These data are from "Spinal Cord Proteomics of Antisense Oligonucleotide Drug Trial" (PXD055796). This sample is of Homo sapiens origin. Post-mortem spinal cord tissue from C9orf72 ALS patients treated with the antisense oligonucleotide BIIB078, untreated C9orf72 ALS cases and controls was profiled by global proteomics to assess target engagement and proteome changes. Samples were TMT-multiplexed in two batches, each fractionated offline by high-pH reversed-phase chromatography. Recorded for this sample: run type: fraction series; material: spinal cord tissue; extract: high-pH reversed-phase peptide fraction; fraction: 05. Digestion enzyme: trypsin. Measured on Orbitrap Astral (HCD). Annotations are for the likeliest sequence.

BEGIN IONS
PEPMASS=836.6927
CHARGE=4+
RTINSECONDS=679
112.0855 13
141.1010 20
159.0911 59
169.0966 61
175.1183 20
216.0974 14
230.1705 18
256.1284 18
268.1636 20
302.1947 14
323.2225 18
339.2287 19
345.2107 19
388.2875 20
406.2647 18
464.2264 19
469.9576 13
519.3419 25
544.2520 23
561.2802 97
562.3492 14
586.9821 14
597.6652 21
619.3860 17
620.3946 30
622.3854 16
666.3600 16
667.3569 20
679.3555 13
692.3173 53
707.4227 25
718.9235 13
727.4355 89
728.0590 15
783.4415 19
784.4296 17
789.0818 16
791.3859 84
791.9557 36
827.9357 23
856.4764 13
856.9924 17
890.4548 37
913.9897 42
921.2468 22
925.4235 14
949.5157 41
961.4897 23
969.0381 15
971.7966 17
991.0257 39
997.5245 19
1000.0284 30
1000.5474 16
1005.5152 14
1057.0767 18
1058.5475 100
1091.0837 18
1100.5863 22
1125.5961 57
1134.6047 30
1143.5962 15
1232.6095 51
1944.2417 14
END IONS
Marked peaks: y1 +R 175.1183; y4 +TMG 464.2264; y5 +P 561.2802; y6 +M 692.3173; y7 +V 791.3859; y8 +V 890.4548; y9 +A 961.4897; y10 +P 1058.5475; y12 +SS 1232.6095; b1 +[TMTpro]-T 406.2647; b2 +I 519.3419; b3 +T 620.3946; b4 +S 707.4227; b7(2+) +QWK[TMTpro] 727.4355; b8(2+) +E 791.9557; b9(2+) +E 856.4764; b10(2+) +D 913.9897; b11(2+) +A 949.5157; b12(2+) +T 1000.0284; b15(2+) +LSS 1143.5962; y5-17 544.2520; b7-17(2+) 718.9235; b8-17(2+) 783.4415; b12-18(2+) 991.0257; b14-18(2+) 1091.0837; b15-18(2+) 1134.6047; int(PA-28) 141.1010; int(PA) 169.0966; int(SQ) 216.0974; int(SPA) 256.1284; int(PAV) 268.1636; int(K[TMTpro]E) 562.3492; int(WK[TMTpro]) 619.3860; immonium R-17 112.0855; immonium W 159.0911
Candidate: [TMTpro]-TITSQWK[TMTpro]EEDATLSSPAVVMPTMGR
Confidence: 0.99
PTMs: a TMTpro tag on the N-terminus and a TMTpro tag on K7 | Calculated mass: 3342.7449 Da | Precursor mass error: -1.0 ppm | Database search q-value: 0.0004 | Protein match: Methylmalonate-semialdehyde/malonate-semialdehyde dehydrogenase [acylating], mitochondrial (ALDH6A1, Q02252) | Observed mass: 3342.742 Da | Stretches of unproven order: Q5-K7, T22-G24